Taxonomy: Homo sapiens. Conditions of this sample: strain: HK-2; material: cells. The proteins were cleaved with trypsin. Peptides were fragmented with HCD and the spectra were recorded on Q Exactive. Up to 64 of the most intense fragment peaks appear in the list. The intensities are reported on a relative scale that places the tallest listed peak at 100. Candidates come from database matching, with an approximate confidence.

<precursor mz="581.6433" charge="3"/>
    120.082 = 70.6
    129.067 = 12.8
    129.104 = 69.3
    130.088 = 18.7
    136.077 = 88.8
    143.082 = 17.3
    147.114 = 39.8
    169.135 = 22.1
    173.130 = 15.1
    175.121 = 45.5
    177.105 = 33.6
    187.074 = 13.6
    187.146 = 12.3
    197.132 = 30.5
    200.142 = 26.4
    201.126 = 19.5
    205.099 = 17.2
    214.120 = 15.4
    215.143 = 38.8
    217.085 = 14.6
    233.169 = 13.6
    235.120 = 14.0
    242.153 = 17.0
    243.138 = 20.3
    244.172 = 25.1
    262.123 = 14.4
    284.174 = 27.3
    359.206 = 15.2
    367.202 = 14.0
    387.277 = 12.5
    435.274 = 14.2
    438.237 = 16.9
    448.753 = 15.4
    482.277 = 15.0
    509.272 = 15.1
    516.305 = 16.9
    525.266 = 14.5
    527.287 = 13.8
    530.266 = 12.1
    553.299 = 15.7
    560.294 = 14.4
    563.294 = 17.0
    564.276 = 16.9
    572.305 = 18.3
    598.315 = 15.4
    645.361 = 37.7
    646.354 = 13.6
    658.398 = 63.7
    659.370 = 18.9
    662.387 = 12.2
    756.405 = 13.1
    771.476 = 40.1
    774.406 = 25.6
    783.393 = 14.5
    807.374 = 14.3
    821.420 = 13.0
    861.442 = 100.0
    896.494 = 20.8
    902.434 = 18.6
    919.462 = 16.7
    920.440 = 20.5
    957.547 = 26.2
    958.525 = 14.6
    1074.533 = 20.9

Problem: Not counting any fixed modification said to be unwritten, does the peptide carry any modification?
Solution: Nope.

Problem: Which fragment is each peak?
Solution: y1 175.12 | int AAA 214.12 | a2 215.14 | b2 243.14 | b4-H2O 367.20 | y3 387.28 | b5-H2O 438.24 | y9++ 509.27 | y4 516.31 | b6 527.29 | b7 598.32 | y5 645.36 | y6-H2O 756.41 | y6 774.41 | b10 783.39 | y7 861.44 | y10 1074.53

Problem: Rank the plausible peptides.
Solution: ELAAAAAAGGVSEEELVR
Match confidence: 99%

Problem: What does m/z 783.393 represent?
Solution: m/z 783.393 is assigned as b10, that is, the first 10 residues (ELAAAAAAGG), charge 1+.

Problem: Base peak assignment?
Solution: Ion y7 is the peak at m/z 861.442: the last 7 residues (SEEELVR), charge 1+.